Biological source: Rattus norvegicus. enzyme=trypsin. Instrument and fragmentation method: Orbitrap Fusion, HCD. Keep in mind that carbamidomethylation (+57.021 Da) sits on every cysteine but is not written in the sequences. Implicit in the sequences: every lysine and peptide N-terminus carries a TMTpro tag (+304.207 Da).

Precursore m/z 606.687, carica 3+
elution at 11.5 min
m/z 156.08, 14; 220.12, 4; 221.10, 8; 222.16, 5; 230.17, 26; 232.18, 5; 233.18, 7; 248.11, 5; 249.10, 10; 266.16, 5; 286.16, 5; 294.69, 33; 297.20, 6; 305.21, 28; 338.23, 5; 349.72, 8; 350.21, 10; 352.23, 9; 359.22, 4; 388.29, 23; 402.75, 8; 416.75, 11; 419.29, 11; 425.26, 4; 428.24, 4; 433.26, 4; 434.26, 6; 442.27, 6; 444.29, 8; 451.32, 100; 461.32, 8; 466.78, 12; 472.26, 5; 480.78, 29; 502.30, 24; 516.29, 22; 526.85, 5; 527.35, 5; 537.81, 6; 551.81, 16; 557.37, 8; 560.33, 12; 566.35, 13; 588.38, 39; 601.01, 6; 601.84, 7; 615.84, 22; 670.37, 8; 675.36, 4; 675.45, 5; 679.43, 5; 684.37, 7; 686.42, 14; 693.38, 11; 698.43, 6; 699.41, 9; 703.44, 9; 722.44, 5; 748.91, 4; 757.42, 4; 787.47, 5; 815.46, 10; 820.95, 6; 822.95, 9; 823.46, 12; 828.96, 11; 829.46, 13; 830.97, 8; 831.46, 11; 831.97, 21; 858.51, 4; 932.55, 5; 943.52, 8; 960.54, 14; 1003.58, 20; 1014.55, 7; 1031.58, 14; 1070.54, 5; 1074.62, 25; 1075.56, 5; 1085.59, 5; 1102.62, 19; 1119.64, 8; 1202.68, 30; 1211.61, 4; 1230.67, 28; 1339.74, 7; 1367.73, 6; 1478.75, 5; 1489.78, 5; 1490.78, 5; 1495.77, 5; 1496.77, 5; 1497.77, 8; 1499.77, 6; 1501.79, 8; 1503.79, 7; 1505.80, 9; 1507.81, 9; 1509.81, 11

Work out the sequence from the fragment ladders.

The precursor sits at m/z 606.687 with charge 3+, so the neutral mass is 1817.039 Da.

From a start of water plus a proton (19.018), the y ions read from the C-terminal end:
y1 451.32: +432.30 = K(+304.21)
y2 588.38: +137.06 = H
y4 787.47: +199.09 = a mass that would fit A + Q
y5 858.51: +71.04 = A
From the last y ion up to MH+: 959.54 = residues not identified by this step

Reading from the N-terminal end, the b series starts at a proton (1.007):
b1 461.32: +460.31 = R with the terminal +304.21
b3 703.44: +242.12 = a mass that would fit E + L/I, or N + Q
b5 960.54: +257.10 = a mass that would fit A + W, or C(+57.02) + P, or E + Q
b6 1031.58: +71.04 = A
b7 1102.62: +71.04 = A
b8 1230.67: +128.05 = Q
b9 1367.73: +137.06 = H
Interval from the last b ion to the full peptide (MH+ less H2O): 432.31 = K(+304.21)

Together the steps give R{242.12}{257.10}AAQHK, with each open stretch written as its mass.

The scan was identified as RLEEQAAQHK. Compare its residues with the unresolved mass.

- LE: calculated 242.127, observed 242.12
- EQ: calculated 257.101, observed 257.10
Its calculated mass is 1817.040 Da, and the precursor gives 1817.039.

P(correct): 99%
Assigned peaks: 451.32 y1, 588.38 y2, 294.69 y2²⁺, 787.47 y4, 858.51 y5, 461.32 b1, 703.44 b3, 352.23 b3²⁺, 416.75 b4²⁺, 960.54 b5, 480.78 b5²⁺, 1031.58 b6, 516.29 b6²⁺, 1102.62 b7, 551.81 b7²⁺, 1230.67 b8, 615.84 b8²⁺, 1367.73 b9, 684.37 b9²⁺, 698.43 y3-H2O, 699.41 y3-NH3, 350.21 y3-NH3²⁺, 1339.74 y9-H2O, 670.37 y9-H2O²⁺, 557.37 b2-NH3, 686.42 b3-NH3, 815.46 b4-NH3, 943.52 b5-NH3, 472.26 b5-NH3²⁺, 1014.55 b6-NH3, 1085.59 b7-NH3, 675.36 b9-H2O²⁺, 675.45 a3, 932.55 a5, 1003.58 a6, 1074.62 a7, 1202.68 a8, 601.01 precursor-NH3³⁺, 305.21 tag ion